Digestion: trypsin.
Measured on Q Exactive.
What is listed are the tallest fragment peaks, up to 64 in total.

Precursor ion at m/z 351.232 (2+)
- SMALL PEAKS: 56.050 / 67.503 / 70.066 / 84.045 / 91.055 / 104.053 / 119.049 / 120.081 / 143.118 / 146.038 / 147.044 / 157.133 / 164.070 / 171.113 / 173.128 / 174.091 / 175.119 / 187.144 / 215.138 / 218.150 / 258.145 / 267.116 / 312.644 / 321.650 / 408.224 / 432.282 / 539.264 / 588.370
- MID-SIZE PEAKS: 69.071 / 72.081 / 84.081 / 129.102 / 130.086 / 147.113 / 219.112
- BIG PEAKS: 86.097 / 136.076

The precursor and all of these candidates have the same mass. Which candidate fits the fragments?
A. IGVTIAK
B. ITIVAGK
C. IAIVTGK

IGVTIAK, labeled A. Matched b and y ions: 5 for A, 3 for B and 2 for C.

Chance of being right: 0.95
Ion assignments:
72.081 → imm. V
84.081 → imm. K-NH3
86.097 → imm. L/I
129.102 → y1-H2O
130.086 → y1-NH3
143.118 → a2
147.113 → y1
171.113 → b2
187.144 → internal TI-CO
215.138 → internal TI
218.150 → y2
258.145 → internal GVT
432.282 → y4
588.370 → y6